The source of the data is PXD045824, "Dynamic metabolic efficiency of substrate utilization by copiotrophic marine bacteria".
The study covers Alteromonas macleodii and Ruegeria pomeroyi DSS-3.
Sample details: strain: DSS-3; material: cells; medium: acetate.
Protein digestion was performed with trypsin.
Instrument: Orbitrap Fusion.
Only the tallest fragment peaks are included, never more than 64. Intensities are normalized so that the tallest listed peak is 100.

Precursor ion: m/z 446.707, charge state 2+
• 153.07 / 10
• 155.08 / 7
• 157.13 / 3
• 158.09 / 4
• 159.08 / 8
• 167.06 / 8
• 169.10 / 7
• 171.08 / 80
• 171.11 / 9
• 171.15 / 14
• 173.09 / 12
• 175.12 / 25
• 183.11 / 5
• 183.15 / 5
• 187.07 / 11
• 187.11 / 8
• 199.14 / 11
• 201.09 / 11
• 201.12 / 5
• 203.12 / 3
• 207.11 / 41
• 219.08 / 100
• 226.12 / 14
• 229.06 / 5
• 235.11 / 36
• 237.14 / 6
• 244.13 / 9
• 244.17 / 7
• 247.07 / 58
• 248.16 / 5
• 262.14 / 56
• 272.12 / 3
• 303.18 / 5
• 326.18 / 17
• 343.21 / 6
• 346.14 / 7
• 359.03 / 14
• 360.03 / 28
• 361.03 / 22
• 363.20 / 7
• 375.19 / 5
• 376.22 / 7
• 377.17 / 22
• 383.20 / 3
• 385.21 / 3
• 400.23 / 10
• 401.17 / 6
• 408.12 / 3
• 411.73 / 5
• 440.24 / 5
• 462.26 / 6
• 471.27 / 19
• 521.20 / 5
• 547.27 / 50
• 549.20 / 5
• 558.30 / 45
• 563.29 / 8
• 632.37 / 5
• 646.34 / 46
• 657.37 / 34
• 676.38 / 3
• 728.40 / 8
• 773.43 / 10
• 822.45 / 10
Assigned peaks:
262.14 → y2 +DK
377.17 → y3 +D
547.27 → y5 +VA
646.34 → y6 +V
247.07 → b2 +DM
346.14 → b3 +V
244.13 → y2-H2O
229.06 → b2-H2O
219.08 → a2
401.17 → internal VADD
Ranked matches:
1. DMVVADDK 0.95
Monoisotopic mass: 891.4008 Da
Share of listed intensity explained: 36%
Bonds covered: 4 of 7
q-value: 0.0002
Protein match: Transcriptional regulator, GntR family (SPO1375, Q5LTN8)
Protein's organism: Ruegeria pomeroyi
Measured neutral mass: 891.399 Da
Residues whose order the peaks leave open: D1-M2, V4-A5, D7-K8
Probably mixed in: AEALKPALTHGAR, charge 3, m/z 445.59; its peaks: y1 175.12, b2 201.09, b3 272.12, y3 303.18, b4 385.21, y4 440.24, y8 822.45